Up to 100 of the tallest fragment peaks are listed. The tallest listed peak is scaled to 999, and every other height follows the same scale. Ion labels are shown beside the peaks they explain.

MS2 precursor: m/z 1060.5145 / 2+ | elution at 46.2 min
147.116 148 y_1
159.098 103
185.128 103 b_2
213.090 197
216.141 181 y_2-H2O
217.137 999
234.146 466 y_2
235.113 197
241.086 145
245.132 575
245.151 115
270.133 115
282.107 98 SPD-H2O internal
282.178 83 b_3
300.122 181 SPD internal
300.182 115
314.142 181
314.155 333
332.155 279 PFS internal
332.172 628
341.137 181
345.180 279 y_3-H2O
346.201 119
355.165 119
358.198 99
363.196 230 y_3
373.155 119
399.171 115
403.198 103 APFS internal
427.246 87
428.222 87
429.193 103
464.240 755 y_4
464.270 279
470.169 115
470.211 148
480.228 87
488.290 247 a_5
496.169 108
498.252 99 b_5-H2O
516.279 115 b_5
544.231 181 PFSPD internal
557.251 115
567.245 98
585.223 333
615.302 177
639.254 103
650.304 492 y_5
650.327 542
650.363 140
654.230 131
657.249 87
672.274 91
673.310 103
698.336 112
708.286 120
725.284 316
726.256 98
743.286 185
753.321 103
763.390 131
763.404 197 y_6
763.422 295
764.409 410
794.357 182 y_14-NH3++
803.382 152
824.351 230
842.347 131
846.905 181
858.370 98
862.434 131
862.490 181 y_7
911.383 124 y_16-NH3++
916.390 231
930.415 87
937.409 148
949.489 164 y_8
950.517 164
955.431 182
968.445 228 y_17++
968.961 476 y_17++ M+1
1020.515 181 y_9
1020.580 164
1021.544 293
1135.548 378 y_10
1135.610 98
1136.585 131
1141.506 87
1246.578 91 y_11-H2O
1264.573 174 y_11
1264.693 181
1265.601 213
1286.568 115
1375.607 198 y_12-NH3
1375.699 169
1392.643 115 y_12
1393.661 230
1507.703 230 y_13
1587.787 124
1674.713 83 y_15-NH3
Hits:
  LAPFSPDQEDASVLWTESK (confidence 99%)
Elemental formula: C95H142N22O33; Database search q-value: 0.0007; Neutral mass: 2119.014 Da; Order not shown by the fragments: L1-A2, F4-S5

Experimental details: The study covers Arabidopsis thaliana and Zea mays. The enzyme used for digestion was trypsin. Acquired on TripleTOF 5600.